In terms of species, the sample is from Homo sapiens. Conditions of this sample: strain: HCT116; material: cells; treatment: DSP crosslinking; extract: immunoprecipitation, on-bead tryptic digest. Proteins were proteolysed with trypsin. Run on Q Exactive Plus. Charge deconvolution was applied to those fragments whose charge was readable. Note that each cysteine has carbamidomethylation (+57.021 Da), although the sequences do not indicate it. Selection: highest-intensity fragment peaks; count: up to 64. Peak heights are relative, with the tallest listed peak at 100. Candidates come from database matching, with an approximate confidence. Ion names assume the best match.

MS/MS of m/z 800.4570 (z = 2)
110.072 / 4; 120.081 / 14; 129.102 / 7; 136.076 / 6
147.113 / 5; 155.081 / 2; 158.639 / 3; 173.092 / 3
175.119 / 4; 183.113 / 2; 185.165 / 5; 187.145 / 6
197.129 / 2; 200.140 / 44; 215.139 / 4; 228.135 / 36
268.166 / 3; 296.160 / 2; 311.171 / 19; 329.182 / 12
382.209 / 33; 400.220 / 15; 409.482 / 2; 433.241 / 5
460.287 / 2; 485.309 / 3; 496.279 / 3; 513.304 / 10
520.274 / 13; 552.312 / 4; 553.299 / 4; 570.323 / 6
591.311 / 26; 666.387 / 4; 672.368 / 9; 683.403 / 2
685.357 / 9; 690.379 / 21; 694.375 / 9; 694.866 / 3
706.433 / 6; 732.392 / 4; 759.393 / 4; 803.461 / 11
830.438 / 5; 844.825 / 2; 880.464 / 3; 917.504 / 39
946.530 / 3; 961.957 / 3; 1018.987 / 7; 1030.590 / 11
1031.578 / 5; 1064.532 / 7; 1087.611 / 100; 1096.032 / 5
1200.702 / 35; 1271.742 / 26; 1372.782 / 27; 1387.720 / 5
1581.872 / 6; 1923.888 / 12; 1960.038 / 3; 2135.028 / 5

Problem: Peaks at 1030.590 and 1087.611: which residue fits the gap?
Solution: gap=57.021; residue=glycine (G); residue mass=57.021

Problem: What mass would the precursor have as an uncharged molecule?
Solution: Evaluating 2 × (m/z − 1.00728) gives 1598.899 Da.

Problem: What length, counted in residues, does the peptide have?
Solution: It has 17 residues.

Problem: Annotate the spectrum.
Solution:
147.113,y1
433.241,y5
520.274,y6
591.311,y7
690.379,y8
803.461,y9
917.504,y10
1030.590,y11
1087.611,y12
1200.702,y13
1271.742,y14
1372.782,y15
228.135,b2
329.182,b3
400.220,b4
513.304,b5
570.323,b6
683.403,b7
129.102,y1-H2O
672.368,y8-H2O
311.171,b3-H2O
382.209,b4-H2O
496.279,b5-NH3
552.312,b6-H2O
553.299,b6-NH3
666.387,b7-NH3
200.140,a2
485.309,a5
155.081,int TA-H2O
173.092,int TA
187.145,int LT-CO
197.129,int LT-H2O
215.139,int LT

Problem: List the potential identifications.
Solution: NLTALGLNLVASGGTAK
Probability: 0.99

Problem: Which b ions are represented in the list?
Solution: b2, b3, b4, b5, b6 and b7.

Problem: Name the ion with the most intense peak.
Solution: The peak at m/z 1087.611 comes from y12, that is, the last 12 residues (GLNLVASGGTAK), charge 1+.

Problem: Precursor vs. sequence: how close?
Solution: Referenced to the computed m/z of 800.4569, the error is +0.2 ppm.

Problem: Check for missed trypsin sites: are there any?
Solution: No site was missed.